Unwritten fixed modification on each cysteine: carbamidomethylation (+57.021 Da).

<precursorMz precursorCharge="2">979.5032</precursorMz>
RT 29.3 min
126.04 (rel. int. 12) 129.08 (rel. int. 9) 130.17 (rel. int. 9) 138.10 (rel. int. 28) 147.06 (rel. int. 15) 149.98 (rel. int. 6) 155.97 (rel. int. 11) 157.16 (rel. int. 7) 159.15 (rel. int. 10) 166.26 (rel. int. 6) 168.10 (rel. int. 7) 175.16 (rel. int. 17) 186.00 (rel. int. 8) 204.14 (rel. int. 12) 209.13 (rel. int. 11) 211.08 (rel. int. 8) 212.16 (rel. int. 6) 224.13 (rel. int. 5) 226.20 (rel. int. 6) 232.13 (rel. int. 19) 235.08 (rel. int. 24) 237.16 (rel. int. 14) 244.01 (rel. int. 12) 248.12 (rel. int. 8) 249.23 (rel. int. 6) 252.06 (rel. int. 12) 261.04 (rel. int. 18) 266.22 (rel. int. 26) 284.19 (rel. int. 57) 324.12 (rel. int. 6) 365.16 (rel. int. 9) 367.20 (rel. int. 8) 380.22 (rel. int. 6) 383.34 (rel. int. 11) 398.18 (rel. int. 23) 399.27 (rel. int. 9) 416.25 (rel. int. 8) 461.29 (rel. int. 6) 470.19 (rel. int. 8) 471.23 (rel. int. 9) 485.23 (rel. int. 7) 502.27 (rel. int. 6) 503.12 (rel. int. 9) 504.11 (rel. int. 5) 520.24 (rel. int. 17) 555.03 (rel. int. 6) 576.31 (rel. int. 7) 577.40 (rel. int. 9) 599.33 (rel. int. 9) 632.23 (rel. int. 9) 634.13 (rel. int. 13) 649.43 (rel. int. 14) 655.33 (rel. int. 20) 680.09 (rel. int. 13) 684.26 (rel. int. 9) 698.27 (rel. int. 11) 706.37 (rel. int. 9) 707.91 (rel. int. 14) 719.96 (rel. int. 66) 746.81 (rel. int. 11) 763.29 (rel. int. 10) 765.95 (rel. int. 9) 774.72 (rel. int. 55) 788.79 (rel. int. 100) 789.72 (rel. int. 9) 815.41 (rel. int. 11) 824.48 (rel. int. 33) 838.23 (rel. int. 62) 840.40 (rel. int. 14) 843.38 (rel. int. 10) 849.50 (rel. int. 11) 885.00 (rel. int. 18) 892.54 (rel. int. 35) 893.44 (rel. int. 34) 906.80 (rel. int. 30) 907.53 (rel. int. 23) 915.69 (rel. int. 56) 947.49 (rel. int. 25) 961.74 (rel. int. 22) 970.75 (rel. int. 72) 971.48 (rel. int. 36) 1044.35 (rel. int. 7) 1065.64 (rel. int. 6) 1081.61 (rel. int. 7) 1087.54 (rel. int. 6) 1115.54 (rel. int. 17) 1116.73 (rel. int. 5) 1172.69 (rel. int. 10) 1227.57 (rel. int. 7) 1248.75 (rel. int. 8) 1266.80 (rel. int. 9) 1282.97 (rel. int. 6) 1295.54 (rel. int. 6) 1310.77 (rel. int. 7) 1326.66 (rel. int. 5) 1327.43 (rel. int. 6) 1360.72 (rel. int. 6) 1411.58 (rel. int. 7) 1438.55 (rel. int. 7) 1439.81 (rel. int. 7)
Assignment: ARIEEFNALAGHEHVHK (0.99)
Elemental formula: C86H132N28O25
Error: +0.0 ppm
Explained intensity: 41%
Neutral mass: 1956.992 Da
Ions assigned: 147.06 = y1, 284.19 = y2, 383.34 = y3, 520.24 = y4, 649.43 = y5, 470.19 = b4, 599.33 = b5, 1044.35 = b9, 1115.54 = b10, 1172.69 = b11, 1438.55 = b13, 719.96 = b13(2+), 788.79 = b14(2+), 838.23 = b15(2+), 906.80 = b16(2+), 129.08 = y1-H2O, 266.22 = y2-H2O, 365.16 = y3-H2O, 502.27 = y4-H2O, 632.23 = y5-NH3, 1081.61 = y10-NH3, 211.08 = b2-NH3, 324.12 = b3-NH3, 1087.54 = a10, 843.38 = y7 or b7-NH3, 970.75 = precursor-H2O(2+), 971.48 = precursor-NH3(2+), 1116.73 = b10+i

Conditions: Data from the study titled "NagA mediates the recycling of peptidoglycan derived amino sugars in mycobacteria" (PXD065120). The sample under study is from Mycolicibacterium smegmatis. Recorded for this sample: material: whole cells; medium: Middlebrook 7H9; time: mid-exponential phase (OD600 0.8); genotype: nagA deletion mutant. Proteins were cut into peptides with trypsin. The measurements were made on Orbitrap Fusion. Fragments were measured at unit resolution, so match them within 0.5 m/z.